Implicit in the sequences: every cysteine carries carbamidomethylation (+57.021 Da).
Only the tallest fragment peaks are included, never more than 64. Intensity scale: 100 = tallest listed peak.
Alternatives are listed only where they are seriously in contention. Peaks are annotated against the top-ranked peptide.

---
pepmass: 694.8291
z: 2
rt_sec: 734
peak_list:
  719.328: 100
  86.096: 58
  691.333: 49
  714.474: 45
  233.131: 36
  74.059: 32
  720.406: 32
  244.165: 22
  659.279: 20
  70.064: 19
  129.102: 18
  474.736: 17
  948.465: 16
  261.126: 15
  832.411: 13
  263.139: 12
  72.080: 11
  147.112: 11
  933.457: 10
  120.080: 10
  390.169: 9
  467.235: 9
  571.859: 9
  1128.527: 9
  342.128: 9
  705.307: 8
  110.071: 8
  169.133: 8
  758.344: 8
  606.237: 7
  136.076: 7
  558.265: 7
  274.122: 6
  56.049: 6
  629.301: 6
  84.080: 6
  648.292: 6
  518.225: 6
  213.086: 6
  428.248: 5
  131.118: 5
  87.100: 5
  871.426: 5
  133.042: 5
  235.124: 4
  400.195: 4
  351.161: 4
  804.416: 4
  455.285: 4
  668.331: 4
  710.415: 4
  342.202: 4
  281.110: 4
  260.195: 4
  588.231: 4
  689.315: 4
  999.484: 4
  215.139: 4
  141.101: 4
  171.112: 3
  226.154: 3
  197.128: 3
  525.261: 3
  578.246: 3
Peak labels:
| m/z | ion |
|---|---|
| 263.139 | y2 +PF |
| 400.195 | y3 +H |
| 558.265 | y5 +GT |
| 629.301 | y6 +A |
| 758.344 | y7 +E |
| 871.426 | y8 +L |
| 999.484 | y9 +Q |
| 1128.527 | y10 +E |
| 261.126 | b2 +M[+15.9949]I |
| 390.169 | b3 +E |
| 518.225 | b4 +Q |
| 197.128 | b2-CH4SO |
| 233.131 | a2 |
| 70.064 | imm. P |
| 74.059 | imm. T |
| 86.096 | imm. L/I |
| 110.071 | imm. H |
| 120.080 | imm. F |
| 87.100 | imm. L/I M+1 |
ID: M[+15.9949]IEQLEAGTHPF
Posterior probability: 0.98
Modified residues: oxidation on M1; Elemental formula: C61H93N15O20S; Intensity explained: 33%; Bond coverage: 8 of 11; Protein match: 2,3-bisphosphoglycerate-independent phosphoglycerate mutase (ipgm-1, G5EFZ1); Observed mass: 1387.644 Da; Termini: one end was not made by the enzyme; Residues whose order the peaks leave open: M1-I2, G8-T9, P11-F12

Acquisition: Peptides were generated by digestion with trypsin. The mass spectrometer was 6550 iFunnel Q-TOF LC/MS.